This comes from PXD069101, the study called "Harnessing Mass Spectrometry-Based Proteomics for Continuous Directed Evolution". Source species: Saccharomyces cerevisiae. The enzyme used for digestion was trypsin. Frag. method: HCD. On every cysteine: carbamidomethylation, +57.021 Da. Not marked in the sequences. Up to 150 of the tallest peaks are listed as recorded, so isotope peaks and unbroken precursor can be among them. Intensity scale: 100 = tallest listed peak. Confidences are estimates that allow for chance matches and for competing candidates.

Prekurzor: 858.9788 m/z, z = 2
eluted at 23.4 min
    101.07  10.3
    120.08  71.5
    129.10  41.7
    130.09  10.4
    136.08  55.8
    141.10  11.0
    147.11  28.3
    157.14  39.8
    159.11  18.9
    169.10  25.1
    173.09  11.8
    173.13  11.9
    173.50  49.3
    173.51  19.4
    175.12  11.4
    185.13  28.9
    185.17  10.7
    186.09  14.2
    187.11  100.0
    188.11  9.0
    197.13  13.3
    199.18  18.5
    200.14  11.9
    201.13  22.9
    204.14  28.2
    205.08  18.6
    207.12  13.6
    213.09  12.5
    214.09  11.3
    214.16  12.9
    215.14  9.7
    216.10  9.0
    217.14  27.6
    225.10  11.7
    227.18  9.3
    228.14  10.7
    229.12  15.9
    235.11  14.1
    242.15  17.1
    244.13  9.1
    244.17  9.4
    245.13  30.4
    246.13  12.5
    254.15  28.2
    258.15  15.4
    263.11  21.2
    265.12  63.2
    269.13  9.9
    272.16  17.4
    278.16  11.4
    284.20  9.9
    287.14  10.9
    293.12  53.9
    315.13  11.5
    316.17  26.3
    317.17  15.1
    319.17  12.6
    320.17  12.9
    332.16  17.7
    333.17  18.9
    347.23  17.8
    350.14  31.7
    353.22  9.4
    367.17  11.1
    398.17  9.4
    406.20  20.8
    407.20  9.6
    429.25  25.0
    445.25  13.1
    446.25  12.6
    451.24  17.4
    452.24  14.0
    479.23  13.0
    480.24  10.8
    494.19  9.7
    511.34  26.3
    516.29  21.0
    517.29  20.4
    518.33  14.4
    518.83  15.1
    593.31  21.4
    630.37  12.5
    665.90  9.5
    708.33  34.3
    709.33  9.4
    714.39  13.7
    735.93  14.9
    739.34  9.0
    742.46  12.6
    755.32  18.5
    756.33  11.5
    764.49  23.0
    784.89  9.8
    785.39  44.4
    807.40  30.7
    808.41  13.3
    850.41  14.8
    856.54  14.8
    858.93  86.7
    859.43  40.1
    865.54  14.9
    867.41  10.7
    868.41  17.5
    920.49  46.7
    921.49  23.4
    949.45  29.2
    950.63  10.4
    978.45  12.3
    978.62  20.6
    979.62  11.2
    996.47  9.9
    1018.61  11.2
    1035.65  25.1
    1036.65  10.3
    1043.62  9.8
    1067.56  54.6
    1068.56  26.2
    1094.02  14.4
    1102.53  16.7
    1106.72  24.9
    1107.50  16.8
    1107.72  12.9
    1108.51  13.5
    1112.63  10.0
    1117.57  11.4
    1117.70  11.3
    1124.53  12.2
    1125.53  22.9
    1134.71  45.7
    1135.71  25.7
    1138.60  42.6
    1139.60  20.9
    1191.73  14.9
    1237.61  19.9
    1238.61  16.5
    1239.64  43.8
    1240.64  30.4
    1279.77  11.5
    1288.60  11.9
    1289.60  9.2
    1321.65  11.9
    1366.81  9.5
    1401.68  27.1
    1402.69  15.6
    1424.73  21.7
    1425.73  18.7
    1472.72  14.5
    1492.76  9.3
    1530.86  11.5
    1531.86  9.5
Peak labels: {"205.08": "y2", "739.34": "y8", "242.15": "b2", "511.34": "b4", "764.49": "b7", "865.54": "b8", "978.62": "b9", "1035.65": "b10", "518.33": "b10++", "1134.71": "b11", "1191.73": "b12", "1018.61": "b10-NH3", "1117.70": "b11-NH3", "101.07": "a1", "214.16": "a2", "950.63": "a9", "1106.72": "a11", "120.08": "imm F", "518.83": "b10++ isotope", "979.62": "b9 isotope", "1036.65": "b10 isotope", "1107.72": "a11 isotope", "1135.71": "b11 isotope"}
Peptide call: QLLRPGVTLGVGSSFDA (confidence 85%) or other (confidence 15%)
Molecular formula: C76H125N21O24 | Matched intensity: 15% | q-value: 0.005 | Protein: Non-selective voltage-gated ion channel 1 (POR1, P04840) | Species: Saccharomyces cerevisiae | Neutral mass: 1715.943 Da | Order taken from the database: Q1-L2, L3-R4, P5-V7, S13-F15, D16-A17